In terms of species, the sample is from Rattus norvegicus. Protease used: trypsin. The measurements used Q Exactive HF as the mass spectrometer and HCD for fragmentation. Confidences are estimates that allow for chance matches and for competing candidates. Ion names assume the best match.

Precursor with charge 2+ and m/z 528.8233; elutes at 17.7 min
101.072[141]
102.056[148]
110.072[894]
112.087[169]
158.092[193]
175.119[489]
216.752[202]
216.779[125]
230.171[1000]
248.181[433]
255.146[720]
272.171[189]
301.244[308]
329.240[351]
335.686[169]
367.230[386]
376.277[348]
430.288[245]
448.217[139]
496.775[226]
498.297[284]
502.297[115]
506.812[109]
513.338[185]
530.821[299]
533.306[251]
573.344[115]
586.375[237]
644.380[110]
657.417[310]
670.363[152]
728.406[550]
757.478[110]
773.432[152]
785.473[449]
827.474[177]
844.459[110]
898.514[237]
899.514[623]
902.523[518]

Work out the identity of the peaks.
- y1 +R, 175.12
- y2 +P, 272.17
- y7, 728.41
- b1 +(tmt)-V, 329.24
- b2 +T, 430.29
- b4 +VG, 586.38
- b5 +A, 657.42
- b6 +Q, 785.47
- y1-NH3, 158.09
- y2-NH3, 255.15
- a1, 301.24
- a6, 757.48
- immonium Q, 101.07
- immonium R-NH3, 112.09
- cleaved tag, 230.17

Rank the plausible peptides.
(tmt)-VTVGAQPR (99%)

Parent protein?
ubiquitinyl hydrolase 1 (Otulin, B0BMY6), residues 35 to 42.

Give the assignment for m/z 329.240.
m/z: 329.240 | Ion: b1 | Description: the first residue (V), charge 1+

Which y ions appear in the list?
y1, y2 and y7.